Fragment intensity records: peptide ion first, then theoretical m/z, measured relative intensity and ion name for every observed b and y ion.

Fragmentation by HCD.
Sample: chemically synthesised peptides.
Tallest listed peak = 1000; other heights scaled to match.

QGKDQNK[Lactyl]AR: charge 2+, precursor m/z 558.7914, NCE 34
mass_to_charge:175.1190 rel_int:740 ion:y1
mass_to_charge:186.0873 rel_int:41 ion:b2
mass_to_charge:314.1823 rel_int:56 ion:b3
mass_to_charge:402.2039 rel_int:97 ion:y6^2+
mass_to_charge:446.2722 rel_int:182 ion:y3
mass_to_charge:560.3151 rel_int:1000 ion:y4
mass_to_charge:671.3107 rel_int:196 ion:b6
mass_to_charge:803.4006 rel_int:231 ion:y6
mass_to_charge:942.4639 rel_int:51 ion:b8

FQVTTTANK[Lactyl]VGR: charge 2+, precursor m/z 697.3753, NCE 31
mass_to_charge:175.1190 rel_int:84 ion:y1
mass_to_charge:232.1404 rel_int:115 ion:y2
mass_to_charge:276.1343 rel_int:1000 ion:b2
mass_to_charge:331.2088 rel_int:78 ion:y3
mass_to_charge:358.7061 rel_int:5 ion:y6^2+
mass_to_charge:375.2027 rel_int:149 ion:b3
mass_to_charge:409.2299 rel_int:9 ion:y7^2+
mass_to_charge:459.7538 rel_int:1 ion:y8^2+
mass_to_charge:476.2504 rel_int:23 ion:b4
mass_to_charge:510.2776 rel_int:15 ion:y9^2+
mass_to_charge:531.3250 rel_int:42 ion:y4
mass_to_charge:577.2980 rel_int:6 ion:b5
mass_to_charge:610.3195 rel_int:5 ion:b11^2+
mass_to_charge:645.3679 rel_int:89 ion:y5
mass_to_charge:716.4050 rel_int:153 ion:y6
mass_to_charge:817.4526 rel_int:220 ion:y7
mass_to_charge:863.4258 rel_int:1 ion:b8
mass_to_charge:918.5003 rel_int:339 ion:y8
mass_to_charge:1019.5480 rel_int:692 ion:y9
mass_to_charge:1063.5419 rel_int:12 ion:b9
mass_to_charge:1118.6165 rel_int:640 ion:y10
mass_to_charge:1162.6102 rel_int:2 ion:b10
mass_to_charge:1219.6317 rel_int:1 ion:b11
mass_to_charge:1246.6750 rel_int:5 ion:y11

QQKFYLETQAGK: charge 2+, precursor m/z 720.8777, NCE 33
mass_to_charge:147.1128 rel_int:964 ion:y1
mass_to_charge:275.1714 rel_int:163 ion:y3
mass_to_charge:385.2194 rel_int:124 ion:b3
mass_to_charge:403.2299 rel_int:219 ion:y4
mass_to_charge:504.2776 rel_int:530 ion:y5
mass_to_charge:633.3203 rel_int:329 ion:y6
mass_to_charge:746.4043 rel_int:605 ion:y7
mass_to_charge:909.4677 rel_int:1000 ion:y8
mass_to_charge:1056.5360 rel_int:443 ion:y9

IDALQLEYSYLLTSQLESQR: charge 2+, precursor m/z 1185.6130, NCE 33
mass_to_charge:175.1190 rel_int:918 ion:y1
mass_to_charge:229.1183 rel_int:609 ion:b2
mass_to_charge:300.1554 rel_int:1000 ion:b3
mass_to_charge:303.1775 rel_int:92 ion:y2
mass_to_charge:390.2096 rel_int:399 ion:y3
mass_to_charge:413.2395 rel_int:218 ion:b4
mass_to_charge:541.2980 rel_int:250 ion:b5
mass_to_charge:847.4268 rel_int:427 ion:y7
mass_to_charge:948.4745 rel_int:396 ion:y8
mass_to_charge:1061.5586 rel_int:337 ion:y9
mass_to_charge:1174.6426 rel_int:277 ion:y10
mass_to_charge:1337.7059 rel_int:184 ion:y11
mass_to_charge:1424.7380 rel_int:205 ion:y12
mass_to_charge:1587.8013 rel_int:213 ion:y13

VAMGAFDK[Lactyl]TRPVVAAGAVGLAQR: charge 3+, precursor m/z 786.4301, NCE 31
mass_to_charge:171.1128 rel_int:463 ion:b2
mass_to_charge:175.1190 rel_int:204 ion:y1
mass_to_charge:302.1533 rel_int:104 ion:b3
mass_to_charge:303.1775 rel_int:21 ion:y2
mass_to_charge:322.1979 rel_int:31 ion:y6^2+
mass_to_charge:359.1747 rel_int:94 ion:b4
mass_to_charge:374.2146 rel_int:87 ion:y3
mass_to_charge:386.2272 rel_int:15 ion:y8^2+
mass_to_charge:497.2391 rel_int:18 ion:b9^2+
mass_to_charge:544.3202 rel_int:223 ion:y5
mass_to_charge:575.2897 rel_int:10 ion:b10^2+
mass_to_charge:604.8591 rel_int:22 ion:y13^2+
mass_to_charge:682.9097 rel_int:33 ion:y14^2+
mass_to_charge:692.3073 rel_int:7 ion:b7
mass_to_charge:714.4257 rel_int:44 ion:y7
mass_to_charge:733.4335 rel_int:148 ion:y15^2+
mass_to_charge:758.4030 rel_int:24 ion:b14^2+
mass_to_charge:771.4471 rel_int:259 ion:y8
mass_to_charge:833.4916 rel_int:490 ion:y16^2+
mass_to_charge:842.4843 rel_int:220 ion:y9
mass_to_charge:891.0051 rel_int:222 ion:y17^2+
mass_to_charge:913.5214 rel_int:13 ion:y10
mass_to_charge:964.5392 rel_int:411 ion:y18^2+
mass_to_charge:993.4710 rel_int:25 ion:b9
mass_to_charge:1000.0578 rel_int:289 ion:y19^2+
mass_to_charge:1012.5898 rel_int:46 ion:y11
mass_to_charge:1028.5685 rel_int:1000 ion:y20^2+
mass_to_charge:1094.0887 rel_int:709 ion:y21^2+
mass_to_charge:1129.6073 rel_int:175 ion:y22^2+
mass_to_charge:1149.5721 rel_int:87 ion:b10
mass_to_charge:1208.7109 rel_int:81 ion:y13
mass_to_charge:1246.6249 rel_int:6 ion:b11
mass_to_charge:1345.6932 rel_int:20 ion:b12
mass_to_charge:1444.7617 rel_int:11 ion:b13

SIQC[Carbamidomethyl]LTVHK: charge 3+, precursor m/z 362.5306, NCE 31
mass_to_charge:142.5895 rel_int:7 ion:y2^2+
mass_to_charge:147.1128 rel_int:909 ion:y1
mass_to_charge:192.1237 rel_int:26 ion:y3^2+
mass_to_charge:201.1234 rel_int:574 ion:b2
mass_to_charge:242.6475 rel_int:62 ion:y4^2+
mass_to_charge:284.1717 rel_int:873 ion:y2
mass_to_charge:299.1896 rel_int:129 ion:y5^2+
mass_to_charge:379.2049 rel_int:268 ion:y6^2+
mass_to_charge:383.2401 rel_int:402 ion:y3
mass_to_charge:443.2342 rel_int:344 ion:y7^2+
mass_to_charge:484.2878 rel_int:1000 ion:y4
mass_to_charge:489.2126 rel_int:117 ion:b4
mass_to_charge:499.7762 rel_int:76 ion:y8^2+
mass_to_charge:597.3719 rel_int:513 ion:y5
mass_to_charge:602.2966 rel_int:22 ion:b5
mass_to_charge:703.3444 rel_int:6 ion:b6
mass_to_charge:757.4025 rel_int:253 ion:y6
mass_to_charge:885.4611 rel_int:18 ion:y7

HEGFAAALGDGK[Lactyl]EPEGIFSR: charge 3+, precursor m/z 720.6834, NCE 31
mass_to_charge:134.0580 rel_int:8 ion:b2^2+
mass_to_charge:175.1190 rel_int:397 ion:y1
mass_to_charge:236.1030 rel_int:28 ion:b4^2+
mass_to_charge:262.1510 rel_int:151 ion:y2
mass_to_charge:267.1088 rel_int:95 ion:b2
mass_to_charge:307.1401 rel_int:21 ion:b6^2+
mass_to_charge:324.1302 rel_int:3 ion:b3
mass_to_charge:342.6586 rel_int:57 ion:b7^2+
mass_to_charge:403.2138 rel_int:348 ion:y7^2+
mass_to_charge:409.2194 rel_int:274 ion:y3
mass_to_charge:471.1987 rel_int:27 ion:b4
mass_to_charge:522.3035 rel_int:137 ion:y4
mass_to_charge:542.2358 rel_int:94 ion:b5
mass_to_charge:567.7931 rel_int:25 ion:y9^2+
mass_to_charge:579.3250 rel_int:318 ion:y5
mass_to_charge:613.2729 rel_int:151 ion:b6
mass_to_charge:684.3100 rel_int:290 ion:b7
mass_to_charge:708.3675 rel_int:47 ion:y6
mass_to_charge:797.3940 rel_int:205 ion:b8
mass_to_charge:805.4203 rel_int:1000 ion:y7
mass_to_charge:854.4155 rel_int:71 ion:b9
mass_to_charge:934.4629 rel_int:339 ion:y8
mass_to_charge:969.4424 rel_int:110 ion:b10
mass_to_charge:993.4656 rel_int:12 ion:b19^2+
mass_to_charge:1026.4640 rel_int:130 ion:b11
mass_to_charge:1134.5790 rel_int:72 ion:y9
mass_to_charge:1191.6005 rel_int:28 ion:y10
mass_to_charge:1226.5801 rel_int:40 ion:b12
mass_to_charge:1306.6273 rel_int:11 ion:y11
mass_to_charge:1355.6227 rel_int:56 ion:b13
mass_to_charge:1363.6488 rel_int:63 ion:y12
mass_to_charge:1452.6754 rel_int:19 ion:b14